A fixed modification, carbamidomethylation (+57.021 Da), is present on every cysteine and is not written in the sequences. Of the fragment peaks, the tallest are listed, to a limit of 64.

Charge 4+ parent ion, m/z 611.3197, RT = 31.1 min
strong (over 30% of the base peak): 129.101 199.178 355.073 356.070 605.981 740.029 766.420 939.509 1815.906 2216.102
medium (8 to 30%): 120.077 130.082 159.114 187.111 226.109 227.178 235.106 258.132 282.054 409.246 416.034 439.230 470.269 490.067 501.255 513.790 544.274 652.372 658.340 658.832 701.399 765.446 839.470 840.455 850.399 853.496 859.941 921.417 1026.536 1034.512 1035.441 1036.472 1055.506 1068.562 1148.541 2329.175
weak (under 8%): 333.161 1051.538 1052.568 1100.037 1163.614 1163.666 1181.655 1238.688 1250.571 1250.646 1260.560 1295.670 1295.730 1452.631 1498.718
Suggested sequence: IIDGEKLCFANLESSIKDYVK
Probability: 90%
PTMs: only the fixed ones
Formula: C109H176N26O35S
Mass error: -0.6 ppm
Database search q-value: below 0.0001
Neutral mass: 2441.250 Da
Order not fixed by the main ion series: D3-A10, K17-D18, Y19-K21
Fragment ions:
| m/z | ion |
|---|---|
| 409.25 | y3 |
| 652.37 | y5 |
| 765.45 | y6 |
| 939.51 | y8 |
| 470.27 | y8++ |
| 1068.56 | y9 |
| 1181.66 | y10 |
| 1295.67 | y11 |
| 2216.10 | y19 |
| 2329.18 | y20 |
| 227.18 | b2 |
| 1051.54 | y9-NH3 |
| 1163.61 | y10-H2O |
| 1100.04 | y19-NH3++ |
| 199.18 | a2 |

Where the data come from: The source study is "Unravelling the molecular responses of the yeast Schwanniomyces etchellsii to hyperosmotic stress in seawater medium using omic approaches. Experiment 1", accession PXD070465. Experimental condition: organism: Schwanniomyces etchellsii; strain: CECT 11406; material: yeast cells. The proteins were cleaved with trypsin. What were the spectra measured on? TripleTOF 6600+.